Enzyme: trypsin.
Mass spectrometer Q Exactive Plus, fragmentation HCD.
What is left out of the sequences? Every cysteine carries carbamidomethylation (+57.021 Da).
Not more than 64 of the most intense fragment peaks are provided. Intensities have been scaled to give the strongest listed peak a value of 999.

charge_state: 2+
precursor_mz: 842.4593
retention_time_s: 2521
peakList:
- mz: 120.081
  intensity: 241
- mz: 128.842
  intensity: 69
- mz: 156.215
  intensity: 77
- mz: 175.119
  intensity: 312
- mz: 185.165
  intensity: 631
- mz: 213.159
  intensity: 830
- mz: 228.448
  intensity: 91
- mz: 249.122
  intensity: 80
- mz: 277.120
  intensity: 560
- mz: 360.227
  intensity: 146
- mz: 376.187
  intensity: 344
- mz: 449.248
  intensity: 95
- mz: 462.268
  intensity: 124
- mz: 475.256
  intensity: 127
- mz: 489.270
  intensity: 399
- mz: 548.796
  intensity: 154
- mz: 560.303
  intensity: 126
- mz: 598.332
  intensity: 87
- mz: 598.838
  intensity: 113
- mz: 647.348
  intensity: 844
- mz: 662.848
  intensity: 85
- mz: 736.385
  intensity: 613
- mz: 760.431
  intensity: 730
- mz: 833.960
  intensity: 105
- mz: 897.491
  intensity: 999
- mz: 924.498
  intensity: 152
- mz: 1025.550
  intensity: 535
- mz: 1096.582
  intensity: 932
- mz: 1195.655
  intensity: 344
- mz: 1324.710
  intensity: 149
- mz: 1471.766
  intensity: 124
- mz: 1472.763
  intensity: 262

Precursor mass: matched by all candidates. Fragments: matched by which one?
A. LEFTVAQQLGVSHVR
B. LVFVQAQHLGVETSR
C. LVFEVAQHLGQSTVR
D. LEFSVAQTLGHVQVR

Pick C, LVFEVAQHLGQSTVR. Matched b and y ions per candidate: 1 for A, 7 for B, 19 for C and 2 for D.

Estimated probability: 99%
Fragment assignments: 120.081 imm. F | 175.119 y1 | 185.165 a2 | 213.159 b2 | 249.122 int. FE-CO | 277.120 int. FE | 360.227 b3 | 376.187 int. VFE | 449.248 y8^2+ | 462.268 y4 | 475.256 int. VFEV | 489.270 b4 | 548.796 y10^2+ | 598.332 y11^2+ | 598.838 y11^2+ isotope | 647.348 y6 | 662.848 y12^2+ | 736.385 y13^2+ | 760.431 y7 | 897.491 y8 | 924.498 b8 | 1025.550 y9 | 1096.582 y10 | 1195.655 y11 | 1324.710 y12 | 1471.766 y13